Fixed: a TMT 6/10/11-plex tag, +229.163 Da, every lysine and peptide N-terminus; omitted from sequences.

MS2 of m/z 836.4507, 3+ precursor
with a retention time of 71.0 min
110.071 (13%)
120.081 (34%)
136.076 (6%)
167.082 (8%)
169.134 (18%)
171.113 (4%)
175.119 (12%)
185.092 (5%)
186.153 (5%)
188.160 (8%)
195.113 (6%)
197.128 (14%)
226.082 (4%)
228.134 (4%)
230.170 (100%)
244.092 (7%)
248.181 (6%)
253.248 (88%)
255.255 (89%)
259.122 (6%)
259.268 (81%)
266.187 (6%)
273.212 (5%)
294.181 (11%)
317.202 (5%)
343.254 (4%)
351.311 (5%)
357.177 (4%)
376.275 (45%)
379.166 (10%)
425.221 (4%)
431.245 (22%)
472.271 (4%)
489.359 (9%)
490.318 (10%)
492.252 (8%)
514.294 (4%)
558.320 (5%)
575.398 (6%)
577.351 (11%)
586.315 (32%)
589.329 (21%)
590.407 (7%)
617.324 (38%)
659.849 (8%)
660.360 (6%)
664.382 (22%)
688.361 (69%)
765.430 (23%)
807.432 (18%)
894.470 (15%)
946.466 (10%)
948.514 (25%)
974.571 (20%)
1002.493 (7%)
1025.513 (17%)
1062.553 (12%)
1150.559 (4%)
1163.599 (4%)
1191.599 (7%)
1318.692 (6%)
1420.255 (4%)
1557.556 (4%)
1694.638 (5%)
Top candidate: AGNNPFDGFTPSVPTGETLK [90%]
Modified residues: only the fixed ones
Chemical formula: C107[13C]8H177N25[15N]2O35
Calculated monoisotopic mass: 2506.3109 Da
Precursor error: +7.7 ppm
Intensity explained: 24%
Cleavages seen: 6 of 19
Precursor neutral mass: 2506.330 Da
Stretches of unproven order: A1-N3, P5-V13, P14-E17
Assigned peaks: 376.275 -> y1; 489.359 -> y2; 590.407 -> y3; 974.571 -> y7; 472.271 -> b3; 586.315 -> b4; 273.212 -> a1; 558.320 -> a4; 120.081 -> F immonium; 230.170 -> whole tag
Looks chimeric with: SNWAFLNEPPVMETSSNK [z=3] - 431.245 -> b2; 490.318 -> y2; 577.351 -> y3; 617.324 -> b3; 664.382 -> y4; 688.361 -> b4; 765.430 -> y5; 894.470 -> y6; 948.514 -> b6; 1025.513 -> y7; 1062.553 -> b7; 1191.599 -> b8; 1318.692 -> y10

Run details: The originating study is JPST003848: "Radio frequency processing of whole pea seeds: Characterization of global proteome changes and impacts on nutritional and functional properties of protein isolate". The analysed material came from Lathyrus oleraceus subsp. oleraceus. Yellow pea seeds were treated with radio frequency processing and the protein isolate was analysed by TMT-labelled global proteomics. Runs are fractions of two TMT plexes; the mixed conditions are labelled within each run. Protein isolate from pea seeds, TMT labelling, fractionation into 8 fractions per plex, LC-MS/MS on Q Exactive. Sample conditions: material: seed protein isolate. Digestion protease: trypsin. Data acquired on Q Exactive.